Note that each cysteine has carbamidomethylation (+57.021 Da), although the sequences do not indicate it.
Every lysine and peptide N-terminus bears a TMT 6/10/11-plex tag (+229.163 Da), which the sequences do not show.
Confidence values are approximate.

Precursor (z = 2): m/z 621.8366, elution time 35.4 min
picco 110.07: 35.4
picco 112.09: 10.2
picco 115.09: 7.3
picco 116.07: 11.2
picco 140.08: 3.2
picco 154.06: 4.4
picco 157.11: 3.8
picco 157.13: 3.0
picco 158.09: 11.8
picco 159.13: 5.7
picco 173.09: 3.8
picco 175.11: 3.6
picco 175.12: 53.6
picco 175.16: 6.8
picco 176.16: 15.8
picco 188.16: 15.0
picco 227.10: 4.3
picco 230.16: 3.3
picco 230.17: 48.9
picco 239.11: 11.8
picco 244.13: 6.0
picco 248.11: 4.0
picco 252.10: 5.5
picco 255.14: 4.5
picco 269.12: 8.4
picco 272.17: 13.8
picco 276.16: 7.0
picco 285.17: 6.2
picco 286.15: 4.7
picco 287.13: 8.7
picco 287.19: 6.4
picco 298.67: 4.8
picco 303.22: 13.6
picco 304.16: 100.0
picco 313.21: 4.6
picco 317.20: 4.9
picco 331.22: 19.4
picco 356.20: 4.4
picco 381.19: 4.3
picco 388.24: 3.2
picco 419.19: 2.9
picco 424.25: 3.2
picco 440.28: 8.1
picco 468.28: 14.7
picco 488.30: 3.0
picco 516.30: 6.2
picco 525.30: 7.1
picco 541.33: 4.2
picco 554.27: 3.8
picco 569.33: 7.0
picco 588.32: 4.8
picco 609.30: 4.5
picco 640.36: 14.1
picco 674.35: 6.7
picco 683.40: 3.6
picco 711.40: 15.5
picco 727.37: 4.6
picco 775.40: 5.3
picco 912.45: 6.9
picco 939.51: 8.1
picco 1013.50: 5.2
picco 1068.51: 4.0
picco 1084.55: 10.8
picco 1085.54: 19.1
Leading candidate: THTAAIDER
Est. probability: 0.99
Modifications: only the fixed ones
Molecular formula: C49[13C]4H88N15[15N]O18
Calculated mass: 1241.6567 Da
Mass error: +1.6 ppm
Matched intensity: 65%
Taxon: Homo sapiens
Observed mass: 1241.659 Da
Order not fixed by the main ion series: none
Identified fragments: 110.07 [imm(H)]; 112.09 [imm(R-NH3)]; 157.11 [y1-H2O]; 158.09 [y1-NH3]; 173.09 [internal TA]; 175.12 [y1]; 230.17 [cleaved tag]; 239.11 [internal HT]; 244.13 [internal TAA]; 286.15 [y2-H2O]; 287.13 [y2-NH3]; 303.22 [a1]; 304.16 [y2]; 331.22 [b1]; 356.20 [b5++]; 381.19 [internal HTAA]; 419.19 [y3]; 440.28 [a2]; 468.28 [b2]; 541.33 [a3]; 569.33 [b3]; 640.36 [b4]; 674.35 [y6]; 683.40 [a5]; 711.40 [b5]; 775.40 [y7]; 912.45 [y8]; 939.51 [b7]

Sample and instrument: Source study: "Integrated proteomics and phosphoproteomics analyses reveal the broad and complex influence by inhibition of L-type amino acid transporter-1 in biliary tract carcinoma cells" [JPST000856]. The material is from Homo sapiens. Sample conditions: strain: KKU-100; material: biliary tract cancer cells; extract: whole proteome. The peptides come from proteins digested with trypsin. Mass spectrometer: Q Exactive.